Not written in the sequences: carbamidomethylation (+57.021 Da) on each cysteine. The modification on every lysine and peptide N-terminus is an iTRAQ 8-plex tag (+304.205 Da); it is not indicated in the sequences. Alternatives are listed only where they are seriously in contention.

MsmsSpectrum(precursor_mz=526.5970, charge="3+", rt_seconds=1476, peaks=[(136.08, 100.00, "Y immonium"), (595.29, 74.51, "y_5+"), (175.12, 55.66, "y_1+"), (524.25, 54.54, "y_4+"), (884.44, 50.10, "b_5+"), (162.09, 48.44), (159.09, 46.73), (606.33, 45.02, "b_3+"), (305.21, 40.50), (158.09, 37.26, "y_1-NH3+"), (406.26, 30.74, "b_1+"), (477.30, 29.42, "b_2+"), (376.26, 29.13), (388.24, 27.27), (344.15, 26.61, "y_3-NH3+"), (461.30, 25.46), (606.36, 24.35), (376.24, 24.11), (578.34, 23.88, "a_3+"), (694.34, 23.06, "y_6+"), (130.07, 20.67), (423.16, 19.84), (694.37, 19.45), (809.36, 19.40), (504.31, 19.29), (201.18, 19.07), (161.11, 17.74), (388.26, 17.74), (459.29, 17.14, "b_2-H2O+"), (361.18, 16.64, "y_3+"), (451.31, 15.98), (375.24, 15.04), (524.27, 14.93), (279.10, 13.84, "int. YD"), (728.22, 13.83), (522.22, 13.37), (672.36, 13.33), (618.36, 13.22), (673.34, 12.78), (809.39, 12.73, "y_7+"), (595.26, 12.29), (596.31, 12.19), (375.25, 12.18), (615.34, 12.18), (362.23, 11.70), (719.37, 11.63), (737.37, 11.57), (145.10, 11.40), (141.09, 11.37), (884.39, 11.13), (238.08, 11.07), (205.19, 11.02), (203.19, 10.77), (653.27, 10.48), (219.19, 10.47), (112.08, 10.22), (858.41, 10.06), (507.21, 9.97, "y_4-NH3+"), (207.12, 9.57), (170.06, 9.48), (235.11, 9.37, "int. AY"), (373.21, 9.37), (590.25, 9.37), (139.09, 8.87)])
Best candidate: TAEYDVAYGER, 0.99
Calculated monoisotopic mass: 1576.7676 Da | Cleavages seen: 9 of 10 | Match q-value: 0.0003 | Source protein: VWFA domain-containing protein (COL6A1, A0ABI8AFY4) | Species: Felis catus | Stretches of unproven order: G9-E10

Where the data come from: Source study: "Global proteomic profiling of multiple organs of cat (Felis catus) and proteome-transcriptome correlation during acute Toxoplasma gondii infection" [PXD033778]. The sample originates from Felis catus. Peptides were generated by digestion with trypsin. Spectrometer: TripleTOF 5600.